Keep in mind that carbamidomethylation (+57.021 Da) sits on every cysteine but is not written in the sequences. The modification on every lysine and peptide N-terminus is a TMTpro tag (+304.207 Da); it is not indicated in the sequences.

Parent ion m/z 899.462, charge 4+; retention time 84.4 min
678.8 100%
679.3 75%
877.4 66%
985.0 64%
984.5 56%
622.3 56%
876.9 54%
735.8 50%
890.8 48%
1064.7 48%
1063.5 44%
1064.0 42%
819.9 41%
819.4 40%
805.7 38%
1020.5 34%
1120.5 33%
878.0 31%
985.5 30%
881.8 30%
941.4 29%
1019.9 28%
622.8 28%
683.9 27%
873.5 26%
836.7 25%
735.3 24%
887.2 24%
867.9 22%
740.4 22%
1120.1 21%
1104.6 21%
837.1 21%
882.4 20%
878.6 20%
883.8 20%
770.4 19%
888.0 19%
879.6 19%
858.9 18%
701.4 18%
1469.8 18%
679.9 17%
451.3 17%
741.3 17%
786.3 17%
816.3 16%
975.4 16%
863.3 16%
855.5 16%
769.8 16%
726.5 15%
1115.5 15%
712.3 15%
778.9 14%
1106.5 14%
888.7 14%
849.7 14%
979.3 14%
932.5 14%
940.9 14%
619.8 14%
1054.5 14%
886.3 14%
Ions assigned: 451.3 is y1, 619.8 is y8++, 683.9 is y9++, 740.4 is y10++, 819.4 is y12++, 877.4 is y13++, 941.4 is y14++, 985.0 is y15++, 1020.5 is y16++, 1063.5 is y17++, 1120.5 is y18++, 1115.5 is b7, 1469.8 is b10, 979.3 is b15++, 816.3 is b4 or y4
Best hit: YYGQNGQQILSASQDGTLQSFSTVHEK
Conf.: high, 99%
Alternative assignments: none found
Molecular formula: C145[13C]14H246N38[15N]4O52
Monoisotopic mass: 3593.8247 Da
Share of listed intensity explained: 25%
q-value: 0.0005
From protein: WD repeat-containing protein 36 (WDR36, Q8NI36)
Position in protein: 331-357
Taxon: Homo sapiens
Observed mass: 3593.819 Da
Residues whose order the peaks leave open: Y1-Q7, Q8-I9, G16-T17, S20-E26

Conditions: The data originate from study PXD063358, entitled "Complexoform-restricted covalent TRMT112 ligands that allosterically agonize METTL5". The analysed material came from Homo sapiens. Ramos cells treated with competitors (50 µM, 3 h) then alkyne probes (10 µM, 1 h); lysate click-conjugated to biotin-azide, streptavidin-enriched, on-bead trypsin digest, TMT labelled, fractionated; C18 nanoLC, Orbitrap MS3-based TMT quantification. The sample: strain: Ramos; material: cells; extract: streptavidin enrichment of probe-labelled proteins (protein-directed ABPP); method: TMT multiplex, MS3, Orbitrap; multiplexed conditions: DMSO or competitors FWG-1A, FWG-1B, FWG-2A, FWG-2B (50 µM, 3 h) followed by alkyne probes FWG-3A, FWG-3B, FWG-4A, FWG-4B (10 µM, 1 h); fraction: 08. Proteins were subjected to digestion with trypsin. Peptides were fragmented with CID. Fragment tolerance: 0.5 m/z.